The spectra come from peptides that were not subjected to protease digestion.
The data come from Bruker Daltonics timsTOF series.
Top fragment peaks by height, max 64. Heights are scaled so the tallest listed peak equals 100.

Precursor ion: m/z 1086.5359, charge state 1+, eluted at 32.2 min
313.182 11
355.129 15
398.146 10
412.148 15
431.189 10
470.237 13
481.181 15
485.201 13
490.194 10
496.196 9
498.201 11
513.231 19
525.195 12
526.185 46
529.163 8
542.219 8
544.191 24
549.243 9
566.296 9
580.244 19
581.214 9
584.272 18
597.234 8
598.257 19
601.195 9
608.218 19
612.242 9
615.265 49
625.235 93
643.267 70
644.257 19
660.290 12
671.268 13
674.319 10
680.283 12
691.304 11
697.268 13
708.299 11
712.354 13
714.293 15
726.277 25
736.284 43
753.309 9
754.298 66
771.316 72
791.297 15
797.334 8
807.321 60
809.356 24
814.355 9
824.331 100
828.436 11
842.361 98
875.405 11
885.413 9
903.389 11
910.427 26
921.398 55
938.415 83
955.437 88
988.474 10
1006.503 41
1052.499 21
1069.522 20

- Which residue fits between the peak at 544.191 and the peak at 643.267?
  A difference of 99.076 is observed; it matches valine (V), residue mass 99.068.

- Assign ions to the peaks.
  828.44 [y8] | 544.19 [b5] | 643.27 [b6 +V] | 771.32 [b7 +Q] | 842.36 [b8 +A] | 955.44 [b9 +L] | 526.19 [b5-H2O] | 625.24 [b6-H2O] | 753.31 [b7-H2O] | 754.30 [b7-NH3] | 824.33 [b8-H2O] | 938.42 [b9-NH3] | 615.27 [a6] | 814.36 [a8] | 1069.52 [prec-NH3] | 313.18 [internal-QAL]

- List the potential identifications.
  1. EENGNVQALL [0.99]

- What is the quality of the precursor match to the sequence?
  Computed m/z 1086.5426, giving -6.1 ppm error.